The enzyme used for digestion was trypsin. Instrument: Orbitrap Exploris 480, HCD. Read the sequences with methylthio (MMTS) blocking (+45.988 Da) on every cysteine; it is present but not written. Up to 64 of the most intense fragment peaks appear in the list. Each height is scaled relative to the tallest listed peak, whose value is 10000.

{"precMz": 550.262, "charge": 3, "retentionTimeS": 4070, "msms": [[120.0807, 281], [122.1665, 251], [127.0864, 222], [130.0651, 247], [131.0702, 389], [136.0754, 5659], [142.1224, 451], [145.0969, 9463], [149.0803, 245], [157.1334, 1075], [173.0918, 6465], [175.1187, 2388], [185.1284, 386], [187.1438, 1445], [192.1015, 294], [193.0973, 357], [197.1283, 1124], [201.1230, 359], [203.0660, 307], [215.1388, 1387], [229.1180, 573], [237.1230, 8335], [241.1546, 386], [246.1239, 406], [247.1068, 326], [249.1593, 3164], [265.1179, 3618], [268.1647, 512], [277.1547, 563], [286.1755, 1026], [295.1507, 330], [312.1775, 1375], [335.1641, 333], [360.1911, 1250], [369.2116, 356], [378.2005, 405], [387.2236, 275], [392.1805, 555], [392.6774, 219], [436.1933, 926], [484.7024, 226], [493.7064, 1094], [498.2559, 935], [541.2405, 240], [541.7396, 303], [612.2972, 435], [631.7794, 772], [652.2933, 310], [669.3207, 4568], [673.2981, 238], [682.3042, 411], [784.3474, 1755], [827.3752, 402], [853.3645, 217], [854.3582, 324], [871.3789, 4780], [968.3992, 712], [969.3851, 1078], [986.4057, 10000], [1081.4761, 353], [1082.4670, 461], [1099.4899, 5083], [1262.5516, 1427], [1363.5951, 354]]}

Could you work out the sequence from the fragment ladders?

Precursor m/z = 550.262, charge = 3+, neutral mass = 1647.764 Da.

With water plus a proton (19.018) as the starting point, the y ladder from the C-terminus reads:
y1 175.1187: +156.1009 = R
y2 312.1775: +137.0588 = H
y3 498.2559: +186.0784 = W
y4 612.2972: +114.0413 = N
y5 669.3207: +57.0235 = G
y6 784.3474: +115.0267 = D
y7 871.3789: +87.0315 = S
y8 986.4057: +115.0268 = D
y9 1099.4899: +113.0842 = L/I
y10 1262.5516: +163.0617 = Y
y11 1363.5951: +101.0435 = T
From the end of the y ladder to the whole peptide (MH+): 285.18 = a stretch that the mass alone does not identify

From the N-terminus, the b series, with one proton (1.007) as its origin:
b2 173.0918: +172.0845 = a gap that may be A + T (this step gives no order)
b3 286.1755: +113.0837 = L/I
b4 387.2236: +101.0481 = T

Together the steps give [172.0845 Da]LTYLDSDGNWHR, with each open stretch written as its mass. Leu and Ile weigh the same, so both are written L.

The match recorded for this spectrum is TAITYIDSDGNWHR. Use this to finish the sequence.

172.0845 = TA (calculated 172.085)
Whole peptide: calculated 1647.764 Da, measured 1647.764.

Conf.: 99%
Peak labels: imm. Y (136.0754) | a2 (145.0969) | internal-AI-CO (157.1334) | b2 (173.0918) | y1 (175.1187) | internal-AI (185.1284) | internal-IT-CO (187.1438) | internal-IT-H2O (197.1283) | internal-ID-CO (201.1230) | internal-DS (203.0660) | internal-IT (215.1388) | internal-ID (229.1180) | internal-TY-CO (237.1230) | internal-TY-H2O (247.1068) | internal-YI-CO (249.1593) | internal-TY (265.1179) | b3-H2O (268.1647) | internal-YI (277.1547) | b3 (286.1755) | y2-NH3 (295.1507) | y2 (312.1775) | y5^2+ (335.1641) | internal-ITY-H2O (360.1911) | b4-H2O (369.2116) | internal-ITY (378.2005) | b4 (387.2236) | internal-YID (392.1805) | y6^2+ (392.6774) | y7^2+ (436.1933) | y8-H2O^2+ (484.7024) | y8^2+ (493.7064) | y3 (498.2559) | y9-H2O^2+ (541.2405) | y9-NH3^2+ (541.7396) | y4 (612.2972) | y10^2+ (631.7794) | y5-NH3 (652.2933) | y5 (669.3207) | y11-H2O^2+ (673.2981) | y11^2+ (682.3042) | y6 (784.3474) | y7-H2O (853.3645) | y7-NH3 (854.3582) | y7 (871.3789) | y8-H2O (968.3992) | y8-NH3 (969.3851) | y8 (986.4057) | y9-H2O (1081.4761) | y9-NH3 (1082.4670) | y9 (1099.4899) | y10 (1262.5516) | y11 (1363.5951)